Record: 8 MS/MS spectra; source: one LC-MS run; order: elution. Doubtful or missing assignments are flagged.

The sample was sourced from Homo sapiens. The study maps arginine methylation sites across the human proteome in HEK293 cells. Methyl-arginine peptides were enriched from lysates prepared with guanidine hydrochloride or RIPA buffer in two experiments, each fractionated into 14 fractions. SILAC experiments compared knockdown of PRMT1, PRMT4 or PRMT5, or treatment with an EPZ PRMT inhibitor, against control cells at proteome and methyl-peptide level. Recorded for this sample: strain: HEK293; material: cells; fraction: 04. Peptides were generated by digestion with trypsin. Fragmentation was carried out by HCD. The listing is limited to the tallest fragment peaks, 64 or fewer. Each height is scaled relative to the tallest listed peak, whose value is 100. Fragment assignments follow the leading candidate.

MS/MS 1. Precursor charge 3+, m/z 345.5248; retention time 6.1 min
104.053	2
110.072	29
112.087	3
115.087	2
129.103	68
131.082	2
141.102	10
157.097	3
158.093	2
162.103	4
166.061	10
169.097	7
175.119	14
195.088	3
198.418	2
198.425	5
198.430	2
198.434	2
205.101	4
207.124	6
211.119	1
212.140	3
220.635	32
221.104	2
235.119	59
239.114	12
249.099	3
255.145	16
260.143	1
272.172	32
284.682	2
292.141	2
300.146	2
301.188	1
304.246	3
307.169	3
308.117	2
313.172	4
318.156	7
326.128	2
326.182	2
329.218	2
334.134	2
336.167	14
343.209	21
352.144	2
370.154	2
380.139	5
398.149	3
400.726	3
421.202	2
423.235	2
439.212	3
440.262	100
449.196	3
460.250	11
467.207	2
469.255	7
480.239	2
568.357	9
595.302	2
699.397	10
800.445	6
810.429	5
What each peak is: y1 at 175.119 | y2 at 272.172 | y3 at 343.209 | y4 at 440.262 | y4(2+) at 220.635 | y5 at 568.357 | y5(2+) at 284.682 | y6 at 699.397 | y7 at 800.445 | y7(2+) at 400.726 | y8(2+) at 469.255 | y8(3+) at 313.172 | b2 at 235.119 | b3 at 336.167 | b4 at 467.207 | b5 at 595.302 | y1-NH3 at 158.093 | y2-NH3 at 255.145 | y3-NH3 at 326.182 | y4-NH3 at 423.235 | y8-H2O(2+) at 460.250 | b3-H2O at 318.156 | b4-H2O at 449.196 | a2 at 207.124 | a4 at 439.212 | int(PA-CO) at 141.102 | int(PA) at 169.097 | int(HT-CO) at 211.119 | int(HT-H2O) at 221.104 | int(HT) at 239.114 | int(MK) at 260.143 | int(HTM-H2O) at 352.144 | int(HTM) at 370.154 | imm. M at 104.053 | imm. H at 110.072 | imm. R-NH3 at 112.087
Peptide candidates:
  PHTMKPAPR - 99%

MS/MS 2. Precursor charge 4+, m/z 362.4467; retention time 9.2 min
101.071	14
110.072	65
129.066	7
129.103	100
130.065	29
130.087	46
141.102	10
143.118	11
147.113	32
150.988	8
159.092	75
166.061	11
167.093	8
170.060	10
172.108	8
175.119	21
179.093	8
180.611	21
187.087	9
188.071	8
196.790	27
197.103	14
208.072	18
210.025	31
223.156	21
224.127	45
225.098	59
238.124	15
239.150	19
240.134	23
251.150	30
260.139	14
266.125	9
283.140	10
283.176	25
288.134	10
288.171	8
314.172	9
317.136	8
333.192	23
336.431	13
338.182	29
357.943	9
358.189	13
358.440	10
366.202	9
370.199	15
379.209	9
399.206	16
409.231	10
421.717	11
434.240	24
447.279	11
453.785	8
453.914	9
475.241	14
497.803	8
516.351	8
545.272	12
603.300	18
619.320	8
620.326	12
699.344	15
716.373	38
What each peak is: y1 at 147.113 | y2 at 333.192 | y3 at 434.240 | y5 at 619.320 | y6 at 716.373 | y11(3+) at 453.914 | b2 at 225.098 | b3 at 338.182 | b4 at 475.241 | b4(2+) at 238.124 | b5 at 603.300 | b6(2+) at 366.202 | y1-H2O at 129.103 | y1-NH3 at 130.087 | y4-NH3 at 545.272 | y6-NH3 at 699.344 | a2 at 197.103 | precursor-H2O(4+) at 357.943 | precursor-NH3(4+) at 358.189 | int(HL-CO) at 223.156 | int(HL) at 251.150 | int(TW-CO) at 260.139 | int(HQ) at 266.125 | int(PGQ) at 283.140 | int(KPG) at 283.176 | int(TW) at 288.134 | int(LHQ) at 379.209 | imm. Q at 101.071 | imm. H at 110.072 | imm. W at 159.092 | precursor-NH3(4+) 13C at 358.440
Peptide candidates:
  SHLHQKPGQTWK - 99%

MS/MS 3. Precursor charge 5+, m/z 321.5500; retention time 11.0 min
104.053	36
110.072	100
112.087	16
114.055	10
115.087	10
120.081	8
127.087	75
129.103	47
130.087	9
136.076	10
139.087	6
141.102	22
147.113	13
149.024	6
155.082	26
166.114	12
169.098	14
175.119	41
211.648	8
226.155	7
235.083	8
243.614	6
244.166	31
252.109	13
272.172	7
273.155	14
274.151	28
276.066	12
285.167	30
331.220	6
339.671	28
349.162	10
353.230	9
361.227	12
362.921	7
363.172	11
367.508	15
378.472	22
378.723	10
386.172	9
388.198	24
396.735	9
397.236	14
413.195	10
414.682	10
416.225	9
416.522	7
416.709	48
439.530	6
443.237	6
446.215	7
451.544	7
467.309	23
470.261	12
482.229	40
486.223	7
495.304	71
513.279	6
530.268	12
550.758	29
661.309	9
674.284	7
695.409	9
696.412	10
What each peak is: y1 at 175.119 | y2 at 331.220 | y2(2+) at 166.114 | y4(2+) at 274.151 | y5(2+) at 339.671 | y6(2+) at 388.198 | y7(2+) at 416.709 | y8(2+) at 482.229 | y9(2+) at 550.758 | y9(3+) at 367.508 | y10(3+) at 413.195 | b2 at 155.082 | y3-NH3 at 443.237 | y4-NH3 at 530.268 | y5-NH3 at 661.309 | a2 at 127.087 | imm. M at 104.053 | imm. H at 110.072 | imm. R-NH3 at 112.087
Peptide candidates:
  GPPN(deam)HHMGPMSERR - 80%
  GPPNHHMGPMSERR picked at isotope +1 - 20%
Either deamidation, or the instrument picked a heavier isotope.

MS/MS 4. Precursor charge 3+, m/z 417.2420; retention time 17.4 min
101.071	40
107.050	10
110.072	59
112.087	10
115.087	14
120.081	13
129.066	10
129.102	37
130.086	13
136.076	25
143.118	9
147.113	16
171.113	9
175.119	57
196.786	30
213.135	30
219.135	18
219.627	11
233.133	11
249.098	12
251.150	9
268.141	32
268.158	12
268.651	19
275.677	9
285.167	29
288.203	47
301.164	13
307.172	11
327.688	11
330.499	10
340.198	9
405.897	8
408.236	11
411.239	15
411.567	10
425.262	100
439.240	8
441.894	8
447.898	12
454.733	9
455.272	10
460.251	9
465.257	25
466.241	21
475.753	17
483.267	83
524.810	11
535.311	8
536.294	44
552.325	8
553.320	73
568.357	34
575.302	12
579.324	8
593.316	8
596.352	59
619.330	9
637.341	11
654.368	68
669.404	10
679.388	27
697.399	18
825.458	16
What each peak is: y1 at 175.119 | y2 at 288.203 | y3 at 425.262 | y3(2+) at 213.135 | y4 at 553.320 | y5 at 654.368 | y5(2+) at 327.688 | b2 at 285.167 | b4 at 483.267 | b5 at 596.352 | b6 at 697.399 | b7 at 825.458 | y3-NH3 at 408.236 | y4-H2O at 535.311 | y4-NH3 at 536.294 | y4-NH3(2+) at 268.651 | y5-NH3 at 637.341 | y9-H2O(2+) at 552.325 | b2-NH3 at 268.141 | b4-H2O at 465.257 | b4-NH3 at 466.241 | b4-H2O(2+) at 233.133 | b5-NH3 at 579.324 | b6-H2O at 679.388 | b6-H2O(2+) at 340.198 | a1 at 101.071 | a4 at 455.272 | a5 at 568.357 | a6 at 669.404 | precursor-H2O(3+) at 411.239 | precursor-NH3(3+) at 411.567 | int(HL) at 251.150 | imm. H at 110.072 | imm. R-NH3 at 112.087
Peptide candidates:
  QRPTLTQHLR - 99%

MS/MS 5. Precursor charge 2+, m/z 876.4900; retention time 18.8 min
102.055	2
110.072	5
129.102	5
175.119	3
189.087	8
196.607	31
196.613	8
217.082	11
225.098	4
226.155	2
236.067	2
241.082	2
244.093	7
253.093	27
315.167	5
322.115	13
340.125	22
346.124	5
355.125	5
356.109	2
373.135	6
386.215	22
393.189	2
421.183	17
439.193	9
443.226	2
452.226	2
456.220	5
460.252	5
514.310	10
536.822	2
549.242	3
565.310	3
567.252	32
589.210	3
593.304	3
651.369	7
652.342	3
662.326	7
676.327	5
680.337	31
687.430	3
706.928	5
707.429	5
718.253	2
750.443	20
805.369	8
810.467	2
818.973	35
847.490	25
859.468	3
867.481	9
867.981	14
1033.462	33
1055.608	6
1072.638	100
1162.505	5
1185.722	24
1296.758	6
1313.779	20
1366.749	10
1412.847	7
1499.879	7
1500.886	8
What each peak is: y1 at 175.119 | y3 at 386.215 | y4 at 514.310 | y5 at 651.369 | y6 at 750.443 | y7 at 847.490 | y9 at 1072.638 | y9(2+) at 536.822 | y10 at 1185.722 | y11 at 1313.779 | y12 at 1412.847 | y12(2+) at 706.928 | y13 at 1499.879 | y14(2+) at 818.973 | b2 at 253.093 | b3 at 340.125 | b4 at 439.193 | b5 at 567.252 | b6 at 680.337 | b12 at 1366.749 | y9-NH3 at 1055.608 | y11-NH3 at 1296.758 | y14-NH3(2+) at 810.467 | b3-H2O at 322.115 | b4-H2O at 421.183 | b5-H2O at 549.242 | b6-H2O at 662.326 | a2 at 225.098 | a6 at 652.342 | precursor-H2O(2+) at 867.481 | precursor-NH3(2+) at 867.981 | int(PK) at 226.155 | int(SVQ) at 315.167 | int(HSVQ) at 452.226 | int(PKPVHK) at 687.430 | imm. H at 110.072 | y12(2+) 13C at 707.429 | y13 13C at 1500.886
Peptide candidates:
  DHSVQLPKPVHKPNR - 99%

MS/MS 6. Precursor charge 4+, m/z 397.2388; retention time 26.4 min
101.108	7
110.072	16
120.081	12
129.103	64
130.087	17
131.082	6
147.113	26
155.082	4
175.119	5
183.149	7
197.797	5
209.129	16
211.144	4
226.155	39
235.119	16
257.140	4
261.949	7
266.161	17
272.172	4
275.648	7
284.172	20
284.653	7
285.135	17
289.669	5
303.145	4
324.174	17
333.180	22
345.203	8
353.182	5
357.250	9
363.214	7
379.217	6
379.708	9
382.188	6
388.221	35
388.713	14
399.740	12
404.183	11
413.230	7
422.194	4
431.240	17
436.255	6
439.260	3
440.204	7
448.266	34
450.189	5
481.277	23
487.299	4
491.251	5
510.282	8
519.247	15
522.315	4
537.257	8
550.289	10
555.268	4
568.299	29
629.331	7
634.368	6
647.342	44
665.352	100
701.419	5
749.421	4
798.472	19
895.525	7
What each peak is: y1 at 147.113 | y3 at 357.250 | y6 at 701.419 | y7 at 798.472 | y7(2+) at 399.740 | y8 at 895.525 | y8(2+) at 448.266 | b2 at 226.155 | b5 at 481.277 | b6(2+) at 289.669 | y1-H2O at 129.103 | y1-NH3 at 130.087 | y8-H2O(2+) at 439.260 | b2-NH3 at 209.129 | a1 at 101.108 | int(PPTG) at 353.182
Peptide candidates:
  KPPTGPLPPSKEPLK - 99%

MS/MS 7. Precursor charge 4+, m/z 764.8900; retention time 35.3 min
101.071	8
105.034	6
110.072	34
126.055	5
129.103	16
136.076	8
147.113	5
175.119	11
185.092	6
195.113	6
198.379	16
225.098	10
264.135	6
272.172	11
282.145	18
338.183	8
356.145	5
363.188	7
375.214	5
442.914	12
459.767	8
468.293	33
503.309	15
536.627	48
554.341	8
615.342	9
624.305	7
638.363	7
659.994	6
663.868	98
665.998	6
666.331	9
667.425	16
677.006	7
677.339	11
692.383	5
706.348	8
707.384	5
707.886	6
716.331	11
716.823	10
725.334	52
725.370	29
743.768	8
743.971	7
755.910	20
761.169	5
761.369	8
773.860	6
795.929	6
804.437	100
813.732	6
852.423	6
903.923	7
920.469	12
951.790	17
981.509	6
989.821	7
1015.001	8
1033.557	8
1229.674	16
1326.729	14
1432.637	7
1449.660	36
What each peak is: y1 at 175.119 | y2 at 272.172 | y4 at 468.293 | y6 at 692.383 | y8 at 920.469 | y9 at 1033.557 | y11 at 1229.674 | y11(2+) at 615.342 | y12 at 1326.729 | y12(2+) at 663.868 | y12(3+) at 442.914 | y13(2+) at 707.384 | y14(2+) at 755.910 | y15(2+) at 804.437 | y15(3+) at 536.627 | b3 at 375.214 | b4 at 503.309 | b11(2+) at 624.305 | b13 at 1449.660 | b13(2+) at 725.334 | b14(2+) at 773.860 | y6-NH3(2+) at 338.183 | y15-NH3(2+) at 795.929 | b13-NH3 at 1432.637 | b13-H2O(2+) at 716.331 | b13-NH3(2+) at 716.823 | int(PS) at 185.092 | int(PP) at 195.113 | int(SH) at 225.098 | int(PPS-H2O) at 264.135 | int(PPS) at 282.145 | int(PEE) at 356.145 | imm. H at 110.072 | y13(2+) 13C at 707.886
Peptide candidates:
  RAFKPEETSSNSDPPSPPVLNNSHPVPR - 99%

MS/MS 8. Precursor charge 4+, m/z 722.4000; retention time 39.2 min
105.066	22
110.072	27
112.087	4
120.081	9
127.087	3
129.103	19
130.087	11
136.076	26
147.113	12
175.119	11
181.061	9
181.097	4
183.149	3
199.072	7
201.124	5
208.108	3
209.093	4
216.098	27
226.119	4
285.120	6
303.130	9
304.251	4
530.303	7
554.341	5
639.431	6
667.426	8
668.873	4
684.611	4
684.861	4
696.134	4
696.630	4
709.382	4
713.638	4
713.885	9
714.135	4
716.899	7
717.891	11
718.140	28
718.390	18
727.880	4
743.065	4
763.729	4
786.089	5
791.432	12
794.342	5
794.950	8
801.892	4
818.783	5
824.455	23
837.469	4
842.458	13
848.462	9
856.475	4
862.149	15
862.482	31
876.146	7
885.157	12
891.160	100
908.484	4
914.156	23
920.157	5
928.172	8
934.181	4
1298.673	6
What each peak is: y1 at 147.113 | y14(2+) at 716.899 | y15(2+) at 794.950 | y15(3+) at 530.303 | y22(3+) at 791.432 | y23(3+) at 824.455 | y24(3+) at 862.149 | y25(3+) at 891.160 | b2 at 216.098 | b3 at 303.130 | b12 at 1298.673 | b26(3+) at 914.156 | y1-H2O at 129.103 | y1-NH3 at 130.087 | b2-NH3 at 199.072 | b3-H2O at 285.120 | precursor-H2O(4+) at 717.891 | precursor-NH3(4+) at 718.140 | int(SL) at 201.124 | int(PQ) at 226.119 | imm. R-NH3 at 112.087 | precursor-NH3(4+) 13C at 718.390 | y24(3+) 13C at 862.482
Peptide candidates:
  SQSLVSSQRPLDRPPAVAGPRPQLSDK - 90%